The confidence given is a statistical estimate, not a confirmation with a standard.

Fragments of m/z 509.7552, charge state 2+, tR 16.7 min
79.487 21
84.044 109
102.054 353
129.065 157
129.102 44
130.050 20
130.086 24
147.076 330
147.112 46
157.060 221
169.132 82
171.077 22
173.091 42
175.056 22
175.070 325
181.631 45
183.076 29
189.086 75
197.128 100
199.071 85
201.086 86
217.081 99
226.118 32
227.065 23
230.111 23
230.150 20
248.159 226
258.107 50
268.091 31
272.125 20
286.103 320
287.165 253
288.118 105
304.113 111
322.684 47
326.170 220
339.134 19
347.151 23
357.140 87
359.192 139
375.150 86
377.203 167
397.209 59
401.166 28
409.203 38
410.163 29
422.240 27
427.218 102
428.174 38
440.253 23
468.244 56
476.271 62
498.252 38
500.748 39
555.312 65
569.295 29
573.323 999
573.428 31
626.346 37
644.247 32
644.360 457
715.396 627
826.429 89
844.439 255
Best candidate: SSEAAPVETK (confident, 99%)
Chemical formula: C42H71N11O18
Theoretical neutral mass: 1017.4979 Da
Error: -2.0 ppm
Explained intensity: 89%
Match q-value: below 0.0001
Peak labels: [(147.112, "y1"), (248.159, "y2"), (377.203, "y3"), (476.271, "y4"), (573.323, "y5"), (287.165, "y5^2+"), (644.360, "y6"), (322.684, "y6^2+"), (715.396, "y7"), (844.439, "y8"), (175.070, "b2"), (304.113, "b3"), (375.150, "b4"), (129.102, "y1-H2O"), (130.086, "y1-NH3"), (230.150, "y2-H2O"), (359.192, "y3-H2O"), (555.312, "y5-H2O"), (626.346, "y6-H2O"), (826.429, "y8-H2O"), (157.060, "b2-H2O"), (286.103, "b3-H2O"), (357.140, "b4-H2O"), (428.174, "b5-H2O"), (147.076, "a2"), (500.748, "prec-H2O^2+"), (169.132, "int PV-CO"), (173.091, "int EA-CO"), (183.076, "int EA-H2O"), (189.086, "int SE-CO"), (197.128, "int PV"), (199.071, "int SE-H2O"), (201.086, "int EA"), (217.081, "int SE"), (272.125, "int EAA"), (288.118, "int SEA"), (326.170, "int PVE"), (397.209, "int APVE"), (427.218, "int PVET"), (84.044, "immonium E-H2O"), (102.054, "immonium E")]

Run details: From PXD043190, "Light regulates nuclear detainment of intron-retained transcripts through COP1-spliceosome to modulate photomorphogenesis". organism=Arabidopsis thaliana. Sample conditions: genotype: DCS2 overexpression (YFP tag); treatment: immunoprecipitation bait DCS2 (YFP tag). Protease: trypsin. Measured on Orbitrap Fusion (HCD).